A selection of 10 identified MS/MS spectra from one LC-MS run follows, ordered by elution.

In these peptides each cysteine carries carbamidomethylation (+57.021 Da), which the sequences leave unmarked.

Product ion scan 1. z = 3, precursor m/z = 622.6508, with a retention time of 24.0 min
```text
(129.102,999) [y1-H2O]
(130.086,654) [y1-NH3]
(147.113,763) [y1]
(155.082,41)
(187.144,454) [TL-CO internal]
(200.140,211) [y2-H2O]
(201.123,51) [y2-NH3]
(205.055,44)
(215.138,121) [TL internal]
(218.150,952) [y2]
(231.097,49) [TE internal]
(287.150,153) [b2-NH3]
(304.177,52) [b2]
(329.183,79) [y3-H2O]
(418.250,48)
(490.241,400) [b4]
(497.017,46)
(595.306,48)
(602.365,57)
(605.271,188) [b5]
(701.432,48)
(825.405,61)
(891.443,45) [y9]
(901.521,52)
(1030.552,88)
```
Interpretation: FRADDRTLTAAEATEAK
Conf.: highly likely, 90%
PTMs: none
Precursor mass error: +1.4 ppm
From protein: Phenylalanine--tRNA ligase beta subunit (pheT, A0A147F3X4)

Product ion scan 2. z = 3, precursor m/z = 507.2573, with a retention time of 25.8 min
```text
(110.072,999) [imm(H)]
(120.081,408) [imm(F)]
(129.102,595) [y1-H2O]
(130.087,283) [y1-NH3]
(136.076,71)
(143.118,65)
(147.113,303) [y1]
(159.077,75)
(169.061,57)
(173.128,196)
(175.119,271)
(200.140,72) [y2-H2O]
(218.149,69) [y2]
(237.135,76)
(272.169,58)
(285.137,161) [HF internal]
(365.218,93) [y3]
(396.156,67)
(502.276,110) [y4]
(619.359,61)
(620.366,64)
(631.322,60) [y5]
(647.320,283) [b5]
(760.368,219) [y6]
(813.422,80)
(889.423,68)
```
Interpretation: M[Oxidation]LRETLEEHFAK
Conf.: almost certain, 99%
PTMs: oxidation on M1
Precursor mass error: +0.0 ppm
From protein: Signal recognition particle receptor FtsY (ftsY, A0A4Y4B6J2)

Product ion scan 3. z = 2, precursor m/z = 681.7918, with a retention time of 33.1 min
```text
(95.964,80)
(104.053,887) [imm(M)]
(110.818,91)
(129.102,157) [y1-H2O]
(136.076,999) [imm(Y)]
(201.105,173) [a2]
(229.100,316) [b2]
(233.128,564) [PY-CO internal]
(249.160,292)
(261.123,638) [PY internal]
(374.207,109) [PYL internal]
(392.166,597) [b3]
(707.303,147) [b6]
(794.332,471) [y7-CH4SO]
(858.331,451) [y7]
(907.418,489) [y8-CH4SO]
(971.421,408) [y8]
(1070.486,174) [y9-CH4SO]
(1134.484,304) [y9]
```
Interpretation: MPYLSDM[Oxidation]M[Oxidation]NTK
Conf.: highly likely, 90%
PTMs: oxidation on M7 and oxidation on M8
Precursor mass error: +1.8 ppm

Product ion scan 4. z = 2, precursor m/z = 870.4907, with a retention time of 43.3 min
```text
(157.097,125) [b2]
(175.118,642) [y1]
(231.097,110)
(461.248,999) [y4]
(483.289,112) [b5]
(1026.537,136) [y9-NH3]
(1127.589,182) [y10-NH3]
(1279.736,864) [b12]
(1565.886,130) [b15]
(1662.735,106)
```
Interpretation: VGVQVLTPTRLDSAQR
Conf.: highly likely, 90%
PTMs: none
Precursor mass error: -1.2 ppm
From protein: Molecular chaperone DnaJ (dnaJ, A0ACD4BAN5)

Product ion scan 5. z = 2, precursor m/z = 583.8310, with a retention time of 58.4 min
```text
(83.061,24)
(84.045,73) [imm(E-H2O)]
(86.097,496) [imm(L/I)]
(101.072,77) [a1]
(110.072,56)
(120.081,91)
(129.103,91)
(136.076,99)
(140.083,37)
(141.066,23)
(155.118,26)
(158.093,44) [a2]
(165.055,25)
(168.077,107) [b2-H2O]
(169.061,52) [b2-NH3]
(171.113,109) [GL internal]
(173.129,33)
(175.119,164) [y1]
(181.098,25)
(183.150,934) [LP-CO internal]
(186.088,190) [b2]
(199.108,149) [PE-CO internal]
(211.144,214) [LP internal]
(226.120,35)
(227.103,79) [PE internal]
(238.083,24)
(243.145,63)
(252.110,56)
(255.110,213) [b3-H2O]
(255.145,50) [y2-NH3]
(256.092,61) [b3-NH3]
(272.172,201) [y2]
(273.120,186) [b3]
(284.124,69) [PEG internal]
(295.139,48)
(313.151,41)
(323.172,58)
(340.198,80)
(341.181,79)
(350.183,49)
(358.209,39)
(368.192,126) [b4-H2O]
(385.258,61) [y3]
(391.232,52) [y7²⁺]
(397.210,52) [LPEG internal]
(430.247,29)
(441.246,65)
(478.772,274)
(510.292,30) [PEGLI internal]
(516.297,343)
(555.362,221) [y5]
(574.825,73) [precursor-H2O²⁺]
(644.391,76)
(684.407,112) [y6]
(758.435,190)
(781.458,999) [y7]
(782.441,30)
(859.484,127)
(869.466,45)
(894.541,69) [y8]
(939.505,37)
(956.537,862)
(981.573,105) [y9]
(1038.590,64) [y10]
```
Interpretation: QGSLPEGLIPR
Conf.: almost certain, 99%
PTMs: none
Precursor mass error: +1.6 ppm

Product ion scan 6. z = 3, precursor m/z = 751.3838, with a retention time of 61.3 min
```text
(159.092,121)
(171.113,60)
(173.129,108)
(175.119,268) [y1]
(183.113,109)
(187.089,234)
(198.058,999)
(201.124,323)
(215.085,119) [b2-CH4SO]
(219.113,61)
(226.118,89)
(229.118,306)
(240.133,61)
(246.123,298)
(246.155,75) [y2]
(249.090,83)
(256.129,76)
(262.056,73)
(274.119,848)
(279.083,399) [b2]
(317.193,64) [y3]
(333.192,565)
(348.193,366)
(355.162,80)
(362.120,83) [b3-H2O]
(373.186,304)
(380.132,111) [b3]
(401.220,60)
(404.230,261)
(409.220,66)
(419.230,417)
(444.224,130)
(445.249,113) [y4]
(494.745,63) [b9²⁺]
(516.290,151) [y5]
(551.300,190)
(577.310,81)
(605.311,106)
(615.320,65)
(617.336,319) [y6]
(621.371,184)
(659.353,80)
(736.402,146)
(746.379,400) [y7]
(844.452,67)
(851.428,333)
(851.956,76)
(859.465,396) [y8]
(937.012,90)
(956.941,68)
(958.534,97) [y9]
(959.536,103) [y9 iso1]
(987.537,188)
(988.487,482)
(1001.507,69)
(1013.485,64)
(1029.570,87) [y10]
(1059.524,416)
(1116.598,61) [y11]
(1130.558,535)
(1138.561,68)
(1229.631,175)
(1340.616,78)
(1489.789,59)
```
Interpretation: M[Oxidation]MTAVGRPQFSAVLETAQAAR picked at isotope +1
Conf.: highly likely, 90%
PTMs: oxidation on M1
Likely interfering peptide: SWVAAHDDVLSFR, charge 2, m/z 751.87; its peaks: 274.119 -> b2, 373.186 -> b3, 409.220 -> y3, 444.224 -> b4, 621.371 -> y5, 736.402 -> y6, 851.428 -> y7, 988.487 -> y8, 1059.524 -> y9, 1130.558 -> y10, 1229.631 -> y11

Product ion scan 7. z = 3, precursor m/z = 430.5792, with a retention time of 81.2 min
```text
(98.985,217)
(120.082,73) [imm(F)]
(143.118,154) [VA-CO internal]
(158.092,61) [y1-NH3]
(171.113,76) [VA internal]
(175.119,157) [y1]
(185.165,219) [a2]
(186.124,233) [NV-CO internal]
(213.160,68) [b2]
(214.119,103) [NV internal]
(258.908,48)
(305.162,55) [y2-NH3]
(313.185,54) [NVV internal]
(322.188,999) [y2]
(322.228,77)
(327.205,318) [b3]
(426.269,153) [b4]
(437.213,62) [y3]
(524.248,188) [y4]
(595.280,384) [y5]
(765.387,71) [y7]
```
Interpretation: VLNVVAVASDFR
Conf.: almost certain, 99%
PTMs: none
Precursor mass error: +1.4 ppm
From protein: Phosphoribosylamine--glycine ligase (purD, A0A4Y4B4H3)

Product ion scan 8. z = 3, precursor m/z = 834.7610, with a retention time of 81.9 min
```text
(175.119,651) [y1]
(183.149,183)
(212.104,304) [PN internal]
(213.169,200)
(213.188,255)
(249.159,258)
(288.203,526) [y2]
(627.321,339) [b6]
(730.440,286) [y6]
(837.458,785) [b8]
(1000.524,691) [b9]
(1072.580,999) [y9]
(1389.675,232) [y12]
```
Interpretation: GRINDAPLYIDDSPNMTLVEIR
Conf.: highly likely, 90%
PTMs: none
Precursor mass error: +1.1 ppm

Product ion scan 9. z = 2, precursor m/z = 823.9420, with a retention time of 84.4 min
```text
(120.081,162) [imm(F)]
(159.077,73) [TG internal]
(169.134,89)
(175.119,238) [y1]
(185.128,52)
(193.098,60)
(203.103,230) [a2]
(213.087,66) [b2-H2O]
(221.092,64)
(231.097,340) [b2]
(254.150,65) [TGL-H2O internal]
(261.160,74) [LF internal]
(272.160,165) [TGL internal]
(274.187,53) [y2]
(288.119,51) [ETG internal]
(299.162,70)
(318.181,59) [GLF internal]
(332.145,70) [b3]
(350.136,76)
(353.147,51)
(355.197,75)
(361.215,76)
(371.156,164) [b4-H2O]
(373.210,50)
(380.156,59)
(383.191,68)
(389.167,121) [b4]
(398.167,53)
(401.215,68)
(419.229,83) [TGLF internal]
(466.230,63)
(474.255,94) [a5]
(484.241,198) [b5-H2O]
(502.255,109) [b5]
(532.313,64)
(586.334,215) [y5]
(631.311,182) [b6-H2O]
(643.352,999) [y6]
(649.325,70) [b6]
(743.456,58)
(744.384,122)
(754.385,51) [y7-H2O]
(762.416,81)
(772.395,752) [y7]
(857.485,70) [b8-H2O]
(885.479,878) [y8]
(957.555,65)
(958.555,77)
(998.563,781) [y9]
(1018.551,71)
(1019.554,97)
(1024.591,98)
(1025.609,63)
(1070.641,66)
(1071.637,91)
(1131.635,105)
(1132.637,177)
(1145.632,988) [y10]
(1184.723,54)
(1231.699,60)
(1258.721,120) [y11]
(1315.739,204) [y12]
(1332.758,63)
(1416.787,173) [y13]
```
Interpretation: TETGLFLLEGPQSVR
Conf.: almost certain, 99%
PTMs: none
Precursor mass error: +1.2 ppm

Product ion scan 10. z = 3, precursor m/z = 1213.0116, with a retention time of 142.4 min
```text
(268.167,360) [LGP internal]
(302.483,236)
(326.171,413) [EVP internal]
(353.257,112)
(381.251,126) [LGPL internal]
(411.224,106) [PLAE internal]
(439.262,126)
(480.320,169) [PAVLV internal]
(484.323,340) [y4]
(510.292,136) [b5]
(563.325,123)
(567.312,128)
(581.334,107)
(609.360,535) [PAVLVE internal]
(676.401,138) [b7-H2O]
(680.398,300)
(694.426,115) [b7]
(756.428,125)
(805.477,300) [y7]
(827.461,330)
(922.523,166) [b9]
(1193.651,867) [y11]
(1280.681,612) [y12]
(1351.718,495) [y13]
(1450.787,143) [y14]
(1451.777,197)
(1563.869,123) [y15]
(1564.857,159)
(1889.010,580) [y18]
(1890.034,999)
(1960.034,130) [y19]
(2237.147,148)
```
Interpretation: LELGPLAEVPAVLVEFAPEVIVASPGFSPSHPVIR
Conf.: highly likely, 90%
PTMs: none
Precursor mass error: +4.5 ppm

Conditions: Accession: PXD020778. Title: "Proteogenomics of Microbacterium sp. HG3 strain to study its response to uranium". Organism: Microbacterium sp. The protease used was trypsin. The data come from Q Exactive HF.